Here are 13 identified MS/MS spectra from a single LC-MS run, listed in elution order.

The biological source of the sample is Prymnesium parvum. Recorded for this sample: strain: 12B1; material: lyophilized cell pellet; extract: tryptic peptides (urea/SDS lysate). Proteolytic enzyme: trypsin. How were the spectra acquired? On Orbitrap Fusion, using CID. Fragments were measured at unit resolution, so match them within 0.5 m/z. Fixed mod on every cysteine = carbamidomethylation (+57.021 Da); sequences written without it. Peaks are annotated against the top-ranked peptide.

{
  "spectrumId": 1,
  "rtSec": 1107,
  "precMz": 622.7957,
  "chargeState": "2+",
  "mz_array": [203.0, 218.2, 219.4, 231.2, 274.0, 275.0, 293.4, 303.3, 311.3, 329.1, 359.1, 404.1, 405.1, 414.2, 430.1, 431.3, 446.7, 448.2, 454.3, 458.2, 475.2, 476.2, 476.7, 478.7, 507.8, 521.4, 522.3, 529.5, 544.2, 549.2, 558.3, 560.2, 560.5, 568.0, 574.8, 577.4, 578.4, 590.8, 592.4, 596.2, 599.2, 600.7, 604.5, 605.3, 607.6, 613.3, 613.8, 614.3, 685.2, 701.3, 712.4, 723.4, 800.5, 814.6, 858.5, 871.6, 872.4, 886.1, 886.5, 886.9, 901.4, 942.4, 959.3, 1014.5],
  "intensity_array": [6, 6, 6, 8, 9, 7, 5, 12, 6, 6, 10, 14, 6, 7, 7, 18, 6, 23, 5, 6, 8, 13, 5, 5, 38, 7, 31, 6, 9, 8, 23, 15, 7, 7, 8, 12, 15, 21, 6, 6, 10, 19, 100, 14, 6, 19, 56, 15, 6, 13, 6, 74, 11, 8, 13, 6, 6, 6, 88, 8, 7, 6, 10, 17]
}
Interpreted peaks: 303.3 (y(3)) | 431.3 (y(4)) | 560.2 (y(5)) | 723.4 (y(6)) | 886.5 (y(7)) | 1014.5 (y(8)) | 507.8 (y(8)++) | 231.2 (b(2)) | 359.1 (b(3)) | 522.3 (b(4)) | 685.2 (b(5)) | 942.4 (b(7)) | 414.2 (y(4)-NH3) | 203.0 (a(2)) | 613.8 (p-H2O++)
Sequence: TEKYYEQGAR
Probability correct: 99%

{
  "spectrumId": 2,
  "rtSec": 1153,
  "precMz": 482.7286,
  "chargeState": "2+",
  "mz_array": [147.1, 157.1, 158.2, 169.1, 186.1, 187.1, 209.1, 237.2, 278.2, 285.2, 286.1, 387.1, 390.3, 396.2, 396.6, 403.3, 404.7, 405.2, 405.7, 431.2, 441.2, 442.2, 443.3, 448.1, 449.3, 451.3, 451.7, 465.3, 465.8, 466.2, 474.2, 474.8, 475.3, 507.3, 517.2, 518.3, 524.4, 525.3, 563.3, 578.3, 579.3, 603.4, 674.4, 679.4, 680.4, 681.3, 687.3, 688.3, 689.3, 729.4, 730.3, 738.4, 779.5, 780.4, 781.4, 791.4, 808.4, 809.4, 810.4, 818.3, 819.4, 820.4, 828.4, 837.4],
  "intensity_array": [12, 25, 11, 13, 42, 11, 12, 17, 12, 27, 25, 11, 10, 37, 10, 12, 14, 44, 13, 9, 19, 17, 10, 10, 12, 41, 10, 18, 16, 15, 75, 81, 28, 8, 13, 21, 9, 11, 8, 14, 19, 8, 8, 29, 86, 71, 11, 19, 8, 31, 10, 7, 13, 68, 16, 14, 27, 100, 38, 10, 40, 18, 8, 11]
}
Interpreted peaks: 147.1 (y(1)) | 278.2 (y(2)) | 441.2 (y(3)) | 578.3 (y(4)) | 679.4 (y(5)) | 808.4 (y(6)) | 405.2 (y(6)++) | 157.1 (b(2)) | 286.1 (b(3)) | 387.1 (b(4)) | 524.4 (b(5)) | 687.3 (b(6)) | 818.3 (b(7)) | 474.2 (p-H2O++)
Sequence: GVETHYMK
Probability correct: 99%

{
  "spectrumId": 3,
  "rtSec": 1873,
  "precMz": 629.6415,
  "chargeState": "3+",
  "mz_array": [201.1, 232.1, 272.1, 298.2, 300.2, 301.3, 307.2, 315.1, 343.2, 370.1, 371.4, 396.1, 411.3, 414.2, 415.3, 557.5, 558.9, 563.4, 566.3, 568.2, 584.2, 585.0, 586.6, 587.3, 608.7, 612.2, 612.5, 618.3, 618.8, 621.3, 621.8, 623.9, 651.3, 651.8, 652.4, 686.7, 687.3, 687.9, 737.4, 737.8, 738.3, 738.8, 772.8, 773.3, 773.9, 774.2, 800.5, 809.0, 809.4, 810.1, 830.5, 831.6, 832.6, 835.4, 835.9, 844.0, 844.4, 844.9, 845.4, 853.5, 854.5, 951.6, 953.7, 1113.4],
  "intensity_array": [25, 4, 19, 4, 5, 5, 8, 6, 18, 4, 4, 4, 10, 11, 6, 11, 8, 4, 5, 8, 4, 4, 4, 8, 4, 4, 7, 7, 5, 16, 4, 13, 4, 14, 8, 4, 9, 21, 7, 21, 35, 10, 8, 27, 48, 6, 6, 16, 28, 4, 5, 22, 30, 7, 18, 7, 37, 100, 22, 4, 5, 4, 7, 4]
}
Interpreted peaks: 651.8 (y(13)++) | 737.8 (y(15)++) | 773.3 (y(16)++) | 844.4 (y(18)++) | 201.1 (b(2)) | 343.2 (b(4)) | 414.2 (b(5)) | 853.5 (y(9)-H2O) | 396.1 (b(5)-H2O) | 568.2 (b(7)-H2O) | 272.1 (b(3) or y(2))
Sequence: AEAAATASVEDTGANGAKPR
Probability correct: 90%

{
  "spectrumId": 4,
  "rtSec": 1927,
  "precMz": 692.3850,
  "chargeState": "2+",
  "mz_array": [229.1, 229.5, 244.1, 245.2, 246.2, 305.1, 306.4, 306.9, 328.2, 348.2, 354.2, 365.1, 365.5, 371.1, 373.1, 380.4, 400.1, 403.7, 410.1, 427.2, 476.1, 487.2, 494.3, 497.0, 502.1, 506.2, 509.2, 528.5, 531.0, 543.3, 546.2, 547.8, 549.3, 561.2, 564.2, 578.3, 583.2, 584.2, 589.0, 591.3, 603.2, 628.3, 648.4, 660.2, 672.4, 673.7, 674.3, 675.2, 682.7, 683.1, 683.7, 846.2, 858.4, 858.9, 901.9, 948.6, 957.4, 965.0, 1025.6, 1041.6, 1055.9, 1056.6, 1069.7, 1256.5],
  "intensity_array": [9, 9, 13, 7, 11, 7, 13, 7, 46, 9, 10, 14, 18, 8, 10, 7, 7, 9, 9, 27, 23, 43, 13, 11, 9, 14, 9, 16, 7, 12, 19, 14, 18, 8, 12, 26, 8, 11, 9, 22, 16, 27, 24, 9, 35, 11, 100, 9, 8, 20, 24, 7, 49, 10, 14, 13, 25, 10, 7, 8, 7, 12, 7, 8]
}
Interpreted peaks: 246.2 (y(2)) | 487.2 (y(5)) | 672.4 (y(7)) | 858.4 (y(9)) | 957.4 (y(10)) | 1056.6 (y(11)) | 578.3 (y(12)++) | 328.2 (b(3)) | 427.2 (b(4)) | 410.1 (b(4)-NH3) | 509.2 (b(5)-NH3) | 229.1 (b(2) or y(2)-NH3)
Sequence: NNVVVSVGKPGSAR
Probability correct: 99%

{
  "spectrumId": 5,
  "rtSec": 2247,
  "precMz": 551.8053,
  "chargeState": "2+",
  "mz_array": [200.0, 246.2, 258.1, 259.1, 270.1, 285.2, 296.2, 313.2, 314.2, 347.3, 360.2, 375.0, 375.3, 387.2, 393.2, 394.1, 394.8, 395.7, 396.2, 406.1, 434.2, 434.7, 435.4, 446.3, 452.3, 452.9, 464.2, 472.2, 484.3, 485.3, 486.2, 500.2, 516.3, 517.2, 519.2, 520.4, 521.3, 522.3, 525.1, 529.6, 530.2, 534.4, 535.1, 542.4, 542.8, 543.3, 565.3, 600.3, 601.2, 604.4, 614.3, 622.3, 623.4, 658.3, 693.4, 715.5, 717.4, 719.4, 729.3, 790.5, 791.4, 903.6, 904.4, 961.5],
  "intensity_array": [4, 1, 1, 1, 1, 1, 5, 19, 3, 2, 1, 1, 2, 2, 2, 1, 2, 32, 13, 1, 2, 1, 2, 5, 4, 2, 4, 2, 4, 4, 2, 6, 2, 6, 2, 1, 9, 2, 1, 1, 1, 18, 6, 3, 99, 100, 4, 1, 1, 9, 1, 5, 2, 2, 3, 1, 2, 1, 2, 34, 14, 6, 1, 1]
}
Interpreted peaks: 434.2 (y(4)) | 521.3 (y(5)) | 622.3 (y(6)) | 693.4 (y(7)) | 790.5 (y(8)) | 395.7 (y(8)++) | 903.6 (y(9)) | 452.3 (y(9)++) | 200.0 (b(2)) | 313.2 (b(3)) | 604.4 (y(6)-H2O) | 296.2 (b(3)-NH3) | 393.2 (b(4)-NH3) | 464.2 (b(5)-NH3) | 565.3 (b(6)-NH3) | 542.8 (p-H2O++) | 522.3 (y(5) isotope) | 623.4 (y(6) isotope) | 791.4 (y(8) isotope)
Sequence: QALPATSSSIK
Probability correct: 99%

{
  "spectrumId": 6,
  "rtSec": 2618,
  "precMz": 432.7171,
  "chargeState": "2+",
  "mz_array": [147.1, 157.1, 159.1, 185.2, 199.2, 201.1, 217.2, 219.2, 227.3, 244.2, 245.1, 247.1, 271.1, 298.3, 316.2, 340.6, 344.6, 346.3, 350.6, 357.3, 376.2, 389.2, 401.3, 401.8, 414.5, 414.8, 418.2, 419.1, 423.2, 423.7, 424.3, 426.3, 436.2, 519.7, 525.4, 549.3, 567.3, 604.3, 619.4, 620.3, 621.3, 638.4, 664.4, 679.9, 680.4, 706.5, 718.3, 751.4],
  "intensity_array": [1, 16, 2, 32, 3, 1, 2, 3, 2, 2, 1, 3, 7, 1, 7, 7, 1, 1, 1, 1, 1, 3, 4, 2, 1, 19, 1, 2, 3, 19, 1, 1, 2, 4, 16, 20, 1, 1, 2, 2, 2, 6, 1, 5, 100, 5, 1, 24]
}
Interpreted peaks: 549.3 (y(4)) | 680.4 (y(5)) | 340.6 (y(5)++) | 751.4 (y(6)) | 185.2 (b(2)) | 316.2 (b(3)) | 157.1 (a(2)) | 401.3 (a(4)) | 423.7 (p-H2O++)
Sequence: IAMLCEK
Probability correct: 99%

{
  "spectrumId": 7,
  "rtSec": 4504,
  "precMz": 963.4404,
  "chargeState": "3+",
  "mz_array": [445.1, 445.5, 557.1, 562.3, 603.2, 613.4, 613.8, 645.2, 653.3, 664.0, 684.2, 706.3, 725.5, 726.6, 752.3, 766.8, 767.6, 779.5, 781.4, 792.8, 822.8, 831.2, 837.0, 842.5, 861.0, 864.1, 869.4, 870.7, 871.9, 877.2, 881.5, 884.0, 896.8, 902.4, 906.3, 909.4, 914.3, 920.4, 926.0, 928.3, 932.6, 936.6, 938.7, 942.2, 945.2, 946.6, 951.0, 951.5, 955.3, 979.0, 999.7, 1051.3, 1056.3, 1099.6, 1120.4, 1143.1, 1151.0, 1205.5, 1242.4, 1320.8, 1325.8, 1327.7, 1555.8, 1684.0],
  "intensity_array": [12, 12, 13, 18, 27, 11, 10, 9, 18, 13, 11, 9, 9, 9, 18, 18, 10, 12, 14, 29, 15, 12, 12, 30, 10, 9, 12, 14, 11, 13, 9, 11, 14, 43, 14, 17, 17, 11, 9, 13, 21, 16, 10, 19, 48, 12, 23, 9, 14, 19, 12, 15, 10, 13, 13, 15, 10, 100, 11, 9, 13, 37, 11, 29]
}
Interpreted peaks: 562.3 (y(5)) | 906.3 (y(9)) | 1205.5 (y(12)) | 781.4 (y(16)++) | 831.2 (y(17)++) | 979.0 (y(20)++) | 1151.0 (y(24)++) | 932.6 (b(10)) | 1327.7 (b(14)) | 792.8 (b(17)++) | 842.5 (b(18)++) | 914.3 (b(10)-H2O)
Sequence: TAWTGASAGEPQAVGEAVPSDDAASSAQEK
Probability correct: 90%

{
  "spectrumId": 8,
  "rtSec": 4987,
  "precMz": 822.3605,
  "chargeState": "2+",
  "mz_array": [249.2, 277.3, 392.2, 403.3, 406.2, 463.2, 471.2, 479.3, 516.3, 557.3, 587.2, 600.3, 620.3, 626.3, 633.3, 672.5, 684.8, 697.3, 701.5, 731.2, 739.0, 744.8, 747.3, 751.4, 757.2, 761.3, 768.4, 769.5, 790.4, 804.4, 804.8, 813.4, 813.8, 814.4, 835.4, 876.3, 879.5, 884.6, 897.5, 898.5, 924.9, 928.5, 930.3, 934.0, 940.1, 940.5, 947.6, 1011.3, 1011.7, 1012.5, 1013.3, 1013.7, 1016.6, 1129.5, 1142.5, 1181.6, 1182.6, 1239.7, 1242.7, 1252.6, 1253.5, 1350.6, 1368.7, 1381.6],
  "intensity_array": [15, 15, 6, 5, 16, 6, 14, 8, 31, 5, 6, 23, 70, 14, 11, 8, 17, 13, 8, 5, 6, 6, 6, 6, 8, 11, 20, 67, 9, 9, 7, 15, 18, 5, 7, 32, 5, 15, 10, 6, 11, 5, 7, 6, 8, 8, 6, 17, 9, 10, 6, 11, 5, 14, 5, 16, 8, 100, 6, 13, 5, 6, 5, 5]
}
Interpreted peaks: 479.3 (y(4)) | 626.3 (y(5)) | 697.3 (y(6)) | 768.4 (y(7)) | 897.5 (y(8)) | 1181.6 (y(11)) | 1252.6 (y(12)) | 1381.6 (y(13)) | 392.2 (b(3)) | 463.2 (b(4)) | 633.3 (b(6)) | 747.3 (b(7)) | 876.3 (b(8)) | 1350.6 (b(13)) | 751.4 (y(7)-NH3) | 879.5 (y(8)-H2O) | 930.3 (b(9)-NH3) | 813.4 (p-H2O++) | 898.5 (y(8) isotope) | 1182.6 (y(11) isotope) | 1253.5 (y(12) isotope)
Sequence: MMEAGLNEAAM(ox)NAFK
Probability correct: 99%

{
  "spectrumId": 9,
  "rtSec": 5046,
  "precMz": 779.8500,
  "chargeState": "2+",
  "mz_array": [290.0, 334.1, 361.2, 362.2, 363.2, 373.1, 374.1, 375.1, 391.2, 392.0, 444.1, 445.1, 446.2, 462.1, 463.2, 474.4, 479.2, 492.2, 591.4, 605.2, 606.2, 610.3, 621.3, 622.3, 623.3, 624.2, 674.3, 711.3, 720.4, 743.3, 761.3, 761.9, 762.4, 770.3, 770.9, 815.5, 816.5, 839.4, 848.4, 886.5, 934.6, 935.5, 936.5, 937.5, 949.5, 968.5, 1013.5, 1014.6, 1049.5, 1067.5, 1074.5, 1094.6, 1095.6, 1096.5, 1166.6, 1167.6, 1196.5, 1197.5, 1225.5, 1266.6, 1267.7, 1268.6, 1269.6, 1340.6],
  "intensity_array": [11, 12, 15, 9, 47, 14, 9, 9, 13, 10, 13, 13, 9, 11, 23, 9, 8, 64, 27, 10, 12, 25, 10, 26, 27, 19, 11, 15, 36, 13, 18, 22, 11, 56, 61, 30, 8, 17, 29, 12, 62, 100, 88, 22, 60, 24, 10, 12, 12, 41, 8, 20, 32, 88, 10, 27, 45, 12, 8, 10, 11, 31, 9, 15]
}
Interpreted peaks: 363.2 (y(3)) | 492.2 (y(4)) | 591.4 (y(5)) | 720.4 (y(6)) | 848.4 (y(7)) | 949.5 (y(8)) | 1096.5 (y(9)) | 1225.5 (y(10)) | 1340.6 (y(11)) | 334.1 (b(3)) | 463.2 (b(4)) | 610.3 (b(5)) | 711.3 (b(6)) | 839.4 (b(7)) | 968.5 (b(8)) | 1067.5 (b(9)) | 1196.5 (b(10)) | 445.1 (b(4)-H2O) | 1049.5 (b(9)-H2O) | 1266.6 (b(11)-NH3) | 770.9 (p-H2O++) | 1197.5 (b(10) isotope)
Sequence: AFDEFTQEVESTR
Probability correct: 99%

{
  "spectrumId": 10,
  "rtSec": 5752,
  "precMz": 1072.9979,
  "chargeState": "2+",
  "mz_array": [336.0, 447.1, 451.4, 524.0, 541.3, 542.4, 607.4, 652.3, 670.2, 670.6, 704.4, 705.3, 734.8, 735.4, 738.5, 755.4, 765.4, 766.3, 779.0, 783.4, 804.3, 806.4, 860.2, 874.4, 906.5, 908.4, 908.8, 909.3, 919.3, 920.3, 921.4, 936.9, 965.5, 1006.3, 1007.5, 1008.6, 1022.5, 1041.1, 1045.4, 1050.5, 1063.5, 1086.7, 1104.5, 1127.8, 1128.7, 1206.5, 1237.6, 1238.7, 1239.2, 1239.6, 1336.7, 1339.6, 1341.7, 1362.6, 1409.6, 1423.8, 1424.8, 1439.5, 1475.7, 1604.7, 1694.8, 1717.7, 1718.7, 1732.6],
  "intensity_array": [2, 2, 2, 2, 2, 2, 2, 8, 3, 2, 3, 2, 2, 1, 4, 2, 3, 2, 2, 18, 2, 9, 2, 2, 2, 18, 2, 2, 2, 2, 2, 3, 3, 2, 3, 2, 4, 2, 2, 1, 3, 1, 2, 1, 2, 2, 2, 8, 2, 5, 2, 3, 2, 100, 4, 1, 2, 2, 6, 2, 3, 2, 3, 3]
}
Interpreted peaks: 806.4 (y(6)) | 921.4 (y(7)) | 1022.5 (y(8)) | 1362.6 (y(11)) | 1475.7 (y(12)) | 738.5 (y(12)++) | 670.2 (b(6)) | 783.4 (b(7)) | 1339.6 (b(12)) | 1694.8 (b(15)) | 652.3 (b(6)-H2O) | 765.4 (b(7)-H2O)
Sequence: EGLIQEIPQDTDPEEFER
Probability correct: 99%

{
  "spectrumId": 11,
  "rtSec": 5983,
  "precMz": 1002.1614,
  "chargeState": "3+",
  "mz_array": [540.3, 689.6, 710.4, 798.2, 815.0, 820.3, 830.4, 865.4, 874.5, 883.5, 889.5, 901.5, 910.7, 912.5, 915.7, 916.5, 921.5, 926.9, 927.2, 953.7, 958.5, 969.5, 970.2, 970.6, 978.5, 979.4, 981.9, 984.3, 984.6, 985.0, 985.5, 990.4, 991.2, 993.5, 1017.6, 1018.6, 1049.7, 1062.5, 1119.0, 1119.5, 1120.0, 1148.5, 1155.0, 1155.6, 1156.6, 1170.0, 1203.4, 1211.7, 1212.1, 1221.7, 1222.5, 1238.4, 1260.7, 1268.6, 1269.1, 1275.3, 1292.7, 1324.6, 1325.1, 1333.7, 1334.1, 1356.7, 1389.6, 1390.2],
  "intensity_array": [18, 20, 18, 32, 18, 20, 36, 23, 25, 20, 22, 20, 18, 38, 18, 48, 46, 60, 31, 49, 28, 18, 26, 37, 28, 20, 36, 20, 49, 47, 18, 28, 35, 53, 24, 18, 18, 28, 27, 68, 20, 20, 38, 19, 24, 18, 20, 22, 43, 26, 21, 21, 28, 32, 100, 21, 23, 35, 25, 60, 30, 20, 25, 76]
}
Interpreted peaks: 1017.6 (y(9)) | 1221.7 (y(11)) | 1292.7 (y(12)) | 798.2 (y(15)++) | 970.2 (y(19)++) | 1062.5 (y(21)++) | 1119.5 (y(22)++) | 1155.0 (y(23)++) | 1268.6 (y(25)++) | 926.9 (y(27)+++) | 865.4 (b(8)-NH3) | 978.5 (b(9)-NH3) | 912.5 (y(18)++ or y(8)-H2O) | 1211.7 (y(24)++ or b(24)++) | 1389.6 (y(27)++ or y(13)-NH3) | 979.4 (b(9)-NH3 isotope) | 1018.6 (y(9) isotope)
Sequence: LLLENNANIADTGASTNAGFSPLHYAAMK
Probability correct: 90%

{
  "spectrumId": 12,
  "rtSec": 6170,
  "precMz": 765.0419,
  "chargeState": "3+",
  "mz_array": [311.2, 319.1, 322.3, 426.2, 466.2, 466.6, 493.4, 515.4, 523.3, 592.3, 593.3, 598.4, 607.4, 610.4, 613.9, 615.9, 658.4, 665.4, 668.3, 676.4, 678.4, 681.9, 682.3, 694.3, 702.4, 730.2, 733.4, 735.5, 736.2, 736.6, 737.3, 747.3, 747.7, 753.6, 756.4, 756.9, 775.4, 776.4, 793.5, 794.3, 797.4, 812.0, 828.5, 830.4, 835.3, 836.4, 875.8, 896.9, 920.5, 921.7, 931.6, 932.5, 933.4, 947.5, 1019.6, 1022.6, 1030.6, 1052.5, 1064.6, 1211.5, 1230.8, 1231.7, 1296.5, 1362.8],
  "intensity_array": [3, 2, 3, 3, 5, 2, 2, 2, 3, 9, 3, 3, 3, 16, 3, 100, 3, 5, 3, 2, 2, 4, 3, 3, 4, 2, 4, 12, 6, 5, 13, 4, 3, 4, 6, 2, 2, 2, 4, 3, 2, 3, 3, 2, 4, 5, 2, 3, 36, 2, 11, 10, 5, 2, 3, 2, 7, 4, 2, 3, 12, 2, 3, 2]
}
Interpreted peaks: 322.3 (y(2)) | 607.4 (y(5)) | 678.4 (y(6)) | 735.5 (y(7)) | 931.6 (y(9)) | 1362.8 (b(13)) | 681.9 (b(13)++)
Sequence: YAGGAASEYLHELPVGAAVDFR
Probability correct: 90%

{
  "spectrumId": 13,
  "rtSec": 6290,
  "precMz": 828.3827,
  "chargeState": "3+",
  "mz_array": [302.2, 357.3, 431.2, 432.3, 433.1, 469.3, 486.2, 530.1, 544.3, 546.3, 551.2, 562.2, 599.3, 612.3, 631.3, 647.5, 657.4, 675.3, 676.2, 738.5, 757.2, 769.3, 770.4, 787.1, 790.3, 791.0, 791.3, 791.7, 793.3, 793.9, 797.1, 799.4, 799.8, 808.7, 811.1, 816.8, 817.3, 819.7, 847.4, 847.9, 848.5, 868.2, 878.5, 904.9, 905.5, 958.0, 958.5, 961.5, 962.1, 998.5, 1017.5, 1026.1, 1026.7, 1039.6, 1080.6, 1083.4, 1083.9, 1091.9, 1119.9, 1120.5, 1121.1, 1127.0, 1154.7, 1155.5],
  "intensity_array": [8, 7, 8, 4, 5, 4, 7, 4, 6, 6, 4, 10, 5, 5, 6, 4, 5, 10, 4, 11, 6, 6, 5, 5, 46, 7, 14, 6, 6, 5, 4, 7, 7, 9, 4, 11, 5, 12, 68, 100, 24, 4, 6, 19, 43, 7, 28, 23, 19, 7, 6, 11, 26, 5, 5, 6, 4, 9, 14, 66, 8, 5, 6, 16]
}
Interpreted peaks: 612.3 (y(10)++) | 847.9 (y(14)++) | 904.9 (y(15)++) | 961.5 (y(16)++) | 1026.1 (y(17)++) | 1091.9 (y(18)++) | 1120.5 (y(19)++) | 302.2 (b(3)) | 433.1 (b(4)) | 562.2 (b(5)) | 675.3 (b(6)) | 790.3 (b(7)) | 1155.5 (b(20)++) | 469.3 (y(4)-H2O) | 599.3 (y(5)-NH3) | 544.3 (b(5)-H2O) | 657.4 (b(6)-H2O) | 676.2 (b(6) isotope)
Sequence: LMGMELDPPFESDLEYEKPSR
Probability correct: 90%